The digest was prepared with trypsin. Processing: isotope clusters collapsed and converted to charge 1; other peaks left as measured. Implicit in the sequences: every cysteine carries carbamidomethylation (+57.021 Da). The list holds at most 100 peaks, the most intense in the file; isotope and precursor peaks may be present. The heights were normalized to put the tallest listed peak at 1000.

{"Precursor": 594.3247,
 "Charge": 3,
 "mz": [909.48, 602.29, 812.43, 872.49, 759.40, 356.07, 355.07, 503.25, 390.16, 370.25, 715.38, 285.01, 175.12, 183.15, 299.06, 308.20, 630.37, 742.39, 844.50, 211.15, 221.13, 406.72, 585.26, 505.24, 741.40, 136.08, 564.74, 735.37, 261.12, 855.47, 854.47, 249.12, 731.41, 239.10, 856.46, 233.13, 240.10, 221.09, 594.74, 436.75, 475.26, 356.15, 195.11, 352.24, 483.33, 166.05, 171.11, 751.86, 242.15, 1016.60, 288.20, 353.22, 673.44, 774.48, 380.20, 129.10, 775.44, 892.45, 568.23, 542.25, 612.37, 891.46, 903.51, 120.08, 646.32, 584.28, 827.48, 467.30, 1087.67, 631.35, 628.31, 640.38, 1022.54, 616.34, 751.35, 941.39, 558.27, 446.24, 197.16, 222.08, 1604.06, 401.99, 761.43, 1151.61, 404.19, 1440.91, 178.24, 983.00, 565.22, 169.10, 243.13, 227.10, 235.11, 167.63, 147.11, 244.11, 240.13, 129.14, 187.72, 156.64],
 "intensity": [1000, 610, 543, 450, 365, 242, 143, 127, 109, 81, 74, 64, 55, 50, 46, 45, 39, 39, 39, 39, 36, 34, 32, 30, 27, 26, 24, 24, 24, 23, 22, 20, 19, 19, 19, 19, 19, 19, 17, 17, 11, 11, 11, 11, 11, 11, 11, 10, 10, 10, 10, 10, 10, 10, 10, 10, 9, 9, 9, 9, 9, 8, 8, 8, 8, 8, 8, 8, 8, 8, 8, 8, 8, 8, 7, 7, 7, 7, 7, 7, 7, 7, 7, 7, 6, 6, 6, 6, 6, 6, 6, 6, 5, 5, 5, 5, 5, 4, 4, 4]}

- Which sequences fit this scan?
  KQIPYELPPLPTNDR
Conf.: 99%

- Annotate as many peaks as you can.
  y1: 175.12
y3: 404.19
y4: 505.24
y5: 602.29
y6: 715.38
y7: 812.43
y7++: 406.72
y8: 909.48
y10: 1151.61
b3: 370.25
b4: 467.30
b5: 630.37
b6: 759.40
b6++: 380.20
b7: 872.49
b7++: 436.75
y4-H2O++: 244.11
y5-H2O: 584.28
y5-NH3: 585.26
y8-H2O: 891.46
y8-NH3: 892.45
y8-H2O++: 446.24
b2-NH3: 240.13
b2-H2O++: 120.08
b3-H2O: 352.24
b3-NH3: 353.22
b6-H2O: 741.40
b7-H2O: 854.47
a6: 731.41
a7: 844.50
int. IP-CO: 183.15
int. PP: 195.11
int. IP: 211.15
int. PY-CO: 233.13
int. QI: 242.15
int. EL: 243.13
int. PY: 261.12
int. LPP: 308.20
int. PYE: 390.16
int. IPYE: 503.25
immonium Y: 136.08
b7-H2O iso1: 855.47

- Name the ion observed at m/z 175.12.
  m/z 175.12 represents y1, namely the last residue (R), charge 1+.

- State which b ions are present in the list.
  b3, b4, b5, b6 and b7.